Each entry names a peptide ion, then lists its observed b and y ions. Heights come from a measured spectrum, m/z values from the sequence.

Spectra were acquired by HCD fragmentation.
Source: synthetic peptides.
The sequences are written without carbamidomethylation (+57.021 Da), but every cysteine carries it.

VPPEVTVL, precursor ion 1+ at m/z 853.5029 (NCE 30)
197.128	37	b2
294.181	5	b3
423.224	73	b4
522.292	36	b5
623.340	44	b6
657.382	9	y6
722.408	33	b7
754.435	100	y7

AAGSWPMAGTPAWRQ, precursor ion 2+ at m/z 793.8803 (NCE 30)
143.081	4	b2
147.076	30	y1
200.103	2	b3
287.135	10	b4
303.178	4	y2
473.214	6	b5
489.257	3	y3
557.777	24	y10^2
650.816	9	y11^2
657.347	26	y5
758.394	5	y6
815.416	23	y7
886.453	16	y8
1017.493	10	y9
1114.546	100	y10
1300.625	4	y11

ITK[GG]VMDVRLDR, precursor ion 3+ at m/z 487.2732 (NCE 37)
175.119	36	y1
215.139	7	b2
280.169	2	y4^2
290.146	2	y2
329.703	100	y5^2
344.197	5	b5^2
387.217	3	y6^2
403.230	7	y3
452.737	11	y7^2
457.277	1	b3
502.271	30	y8^2
623.340	29	y9^2
658.399	6	y5
673.864	47	y10^2
773.426	4	y6

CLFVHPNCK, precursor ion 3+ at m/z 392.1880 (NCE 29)
147.113	9	y1
259.623	22	y4^2
274.122	17	b2
307.143	25	y2
328.153	47	y5^2
377.687	13	y6^2
421.190	47	b3
451.221	19	y7^2
507.763	6	y8^2
518.239	100	y4
655.298	16	y5
754.370	9	b6
901.435	2	y7